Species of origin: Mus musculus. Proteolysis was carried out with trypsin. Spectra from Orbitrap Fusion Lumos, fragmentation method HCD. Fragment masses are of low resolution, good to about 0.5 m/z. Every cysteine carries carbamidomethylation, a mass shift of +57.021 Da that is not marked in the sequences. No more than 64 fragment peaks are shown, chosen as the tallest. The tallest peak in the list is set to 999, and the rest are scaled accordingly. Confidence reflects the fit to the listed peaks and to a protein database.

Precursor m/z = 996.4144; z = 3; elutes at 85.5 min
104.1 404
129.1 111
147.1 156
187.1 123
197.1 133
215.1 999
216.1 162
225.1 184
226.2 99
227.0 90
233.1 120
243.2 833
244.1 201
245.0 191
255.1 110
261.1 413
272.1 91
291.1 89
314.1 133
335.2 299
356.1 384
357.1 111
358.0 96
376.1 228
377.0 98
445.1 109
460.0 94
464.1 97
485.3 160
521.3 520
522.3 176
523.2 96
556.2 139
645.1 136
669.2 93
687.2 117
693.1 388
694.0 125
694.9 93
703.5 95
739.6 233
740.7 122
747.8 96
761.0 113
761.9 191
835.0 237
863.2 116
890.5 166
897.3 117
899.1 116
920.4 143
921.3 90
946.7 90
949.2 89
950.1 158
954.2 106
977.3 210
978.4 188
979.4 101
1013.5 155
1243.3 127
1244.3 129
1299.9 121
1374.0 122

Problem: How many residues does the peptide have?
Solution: Number of residues: 29.

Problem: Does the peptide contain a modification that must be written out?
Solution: The answer is no.

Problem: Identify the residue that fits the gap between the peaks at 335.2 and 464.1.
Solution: Difference 128.9, in line with glutamate (E) (residue mass 129.0).

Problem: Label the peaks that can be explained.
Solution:
147.1 → y1
335.2 → y3
464.1 → y4
521.3 → y5
863.2 → y9
920.4 → y10
977.3 → y11
835.0 → y16++
899.1 → y17++
1013.5 → y20++
1243.3 → y25++
243.2 → b2
129.1 → y1-H2O
225.1 → b2-H2O
356.1 → b3-H2O
485.3 → b4-H2O
687.2 → b6-H2O
215.1 → a2
261.1 → y5++ or y2-NH3
693.1 → y7 or y14++
104.1 → imm(M)
357.1 → b3-H2O isotope
522.3 → y5 isotope
921.3 → y10 isotope

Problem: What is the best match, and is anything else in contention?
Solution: ELMEDSAGEGATQFHDYEGGGIGDGEGMK
Conf.: high, 99%

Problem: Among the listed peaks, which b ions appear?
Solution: b2.

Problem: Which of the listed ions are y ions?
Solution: y1, y3, y4, y5, y9, y10, y11, y16, y17, y20 and y25.

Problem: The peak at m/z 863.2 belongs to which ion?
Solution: m/z 863.2, ion y9, the last 9 residues (GIGDGEGMK), charge 1+.

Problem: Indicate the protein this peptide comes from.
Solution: Midasin (Mdn1, A2ANY6), residues 4655 to 4683.